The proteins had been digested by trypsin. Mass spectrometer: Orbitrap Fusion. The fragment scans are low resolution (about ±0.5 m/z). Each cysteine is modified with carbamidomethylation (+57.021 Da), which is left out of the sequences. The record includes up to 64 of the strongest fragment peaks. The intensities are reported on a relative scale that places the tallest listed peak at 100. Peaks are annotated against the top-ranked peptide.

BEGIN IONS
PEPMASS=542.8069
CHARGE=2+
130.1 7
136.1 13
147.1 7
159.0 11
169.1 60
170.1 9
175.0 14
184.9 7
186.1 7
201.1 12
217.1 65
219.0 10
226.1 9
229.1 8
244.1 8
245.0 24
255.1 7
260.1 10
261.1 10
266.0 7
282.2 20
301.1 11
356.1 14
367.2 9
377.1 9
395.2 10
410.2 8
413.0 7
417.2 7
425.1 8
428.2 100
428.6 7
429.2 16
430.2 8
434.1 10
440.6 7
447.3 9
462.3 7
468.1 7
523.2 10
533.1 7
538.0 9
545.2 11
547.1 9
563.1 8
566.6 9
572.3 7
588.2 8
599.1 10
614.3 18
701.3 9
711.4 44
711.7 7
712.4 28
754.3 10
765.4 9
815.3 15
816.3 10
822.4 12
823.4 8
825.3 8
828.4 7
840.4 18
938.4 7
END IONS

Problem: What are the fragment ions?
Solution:
m/z 428.2: y4
m/z 217.1: a2
m/z 711.4: y7
m/z 245.0: b2
m/z 614.3: y6
m/z 840.4: y8
m/z 356.1: b3-18
m/z 822.4: y8-18
m/z 260.1: y2
m/z 754.3: b7
m/z 825.3: b8
m/z 410.2: y4-18
m/z 938.4: b9
m/z 130.1: y1-17
m/z 147.1: y1

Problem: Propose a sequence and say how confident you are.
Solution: LMEPSVPALK
Estimated confidence: high, 99%

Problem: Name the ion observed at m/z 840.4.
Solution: The peak at m/z 840.4 is y8: the last 8 residues (EPSVPALK), charge 1+.

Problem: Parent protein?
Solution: Isocitrate dehydrogenase [NADP] (Tery_0071, Q11A94), residues 451 to 460.

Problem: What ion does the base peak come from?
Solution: What appears at m/z 428.2 is y4, namely the last 4 residues (PALK), charge 1+.